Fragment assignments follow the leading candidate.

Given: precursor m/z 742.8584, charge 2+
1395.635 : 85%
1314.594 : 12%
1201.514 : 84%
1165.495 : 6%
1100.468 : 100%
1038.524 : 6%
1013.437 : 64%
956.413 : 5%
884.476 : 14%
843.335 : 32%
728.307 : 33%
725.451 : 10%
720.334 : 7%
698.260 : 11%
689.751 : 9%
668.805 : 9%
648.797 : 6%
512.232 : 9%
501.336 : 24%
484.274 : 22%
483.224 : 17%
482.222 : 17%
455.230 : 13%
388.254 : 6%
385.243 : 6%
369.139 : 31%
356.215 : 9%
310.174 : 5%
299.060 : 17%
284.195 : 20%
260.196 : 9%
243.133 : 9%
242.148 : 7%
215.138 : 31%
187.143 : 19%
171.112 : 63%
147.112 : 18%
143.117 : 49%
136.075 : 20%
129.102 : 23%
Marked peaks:
mz,ion
147.11,y1 +K
310.17,y2 +Y
512.23,y4 +DS
728.31,y6 +SE
843.34,y7 +D
956.41,y8 +L
1013.44,y9 +G
1100.47,y10 +S
1201.51,y11 +T
1314.59,y12 +L
171.11,b2 +AV
284.20,b3 +L
385.24,b4 +T
129.10,y1-H2O
648.80,y12-H2O^2+
143.12,a2
187.14,internal-LT-CO
215.14,internal-LT
136.08,immonium Y
Putative peptide: AVLTSGLDSEDSYK
P(correct): 0.99
Mods: none
Mass error: -1.3 ppm
Backbone bonds with an ion: 10 of 13
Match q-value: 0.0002
Measured neutral mass: 1483.702 Da
Residues the ladder does not order: A1-V2, S9-E10, D11-S12

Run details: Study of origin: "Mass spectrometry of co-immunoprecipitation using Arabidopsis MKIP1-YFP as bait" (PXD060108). Sample origin: Arabidopsis thaliana. The digestion used trypsin. Acquired on Q Exactive. Fragment peaks have been charge-reduced to 1+ wherever their charge could be determined.